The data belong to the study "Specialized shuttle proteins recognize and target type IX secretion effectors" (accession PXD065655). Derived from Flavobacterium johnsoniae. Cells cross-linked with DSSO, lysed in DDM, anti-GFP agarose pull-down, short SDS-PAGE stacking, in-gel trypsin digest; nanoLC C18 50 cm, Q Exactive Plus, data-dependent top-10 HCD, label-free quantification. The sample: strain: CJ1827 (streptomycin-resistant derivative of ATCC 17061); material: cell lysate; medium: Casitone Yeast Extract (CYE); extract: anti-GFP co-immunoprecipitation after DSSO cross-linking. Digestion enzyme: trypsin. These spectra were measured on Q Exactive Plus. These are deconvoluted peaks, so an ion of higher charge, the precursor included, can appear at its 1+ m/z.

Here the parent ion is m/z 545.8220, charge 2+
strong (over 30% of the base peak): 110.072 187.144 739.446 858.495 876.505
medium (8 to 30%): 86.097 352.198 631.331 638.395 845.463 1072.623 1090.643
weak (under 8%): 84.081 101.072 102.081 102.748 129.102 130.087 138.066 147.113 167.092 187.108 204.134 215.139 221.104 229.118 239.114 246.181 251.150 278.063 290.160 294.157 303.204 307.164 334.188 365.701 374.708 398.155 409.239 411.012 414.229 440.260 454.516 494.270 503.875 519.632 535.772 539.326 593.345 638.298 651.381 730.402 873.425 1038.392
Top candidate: TIHTVVH[+57.0215]VK
P(correct): 0.90
Could also be: none found
Mods: carbamidomethylation on H7
Formula: C49H83N15O13
Precursor error: -0.0 ppm
Bonds covered: 7 of 8
Observed mass: 1089.629 Da
Order taken from the database: T1-I2
Ion assignments:
147.113,y1
246.181,y2
440.260,y3
539.326,y4
638.395,y5
739.446,y6
876.505,y7
215.139,b2
352.198,b3
651.381,b6
845.463,b7
129.102,y1-H2O
130.087,y1-NH3
858.495,y7-H2O
334.188,b3-H2O
414.229,b7-H2O(2+)
187.144,a2
1090.643,precursor
221.104,internal HT-H2O
239.114,internal HT
251.150,internal IH
294.157,internal VH[+57.0215]
494.270,internal TVVH[+57.0215]
84.081,immonium K-NH3
86.097,immonium L/I
110.072,immonium H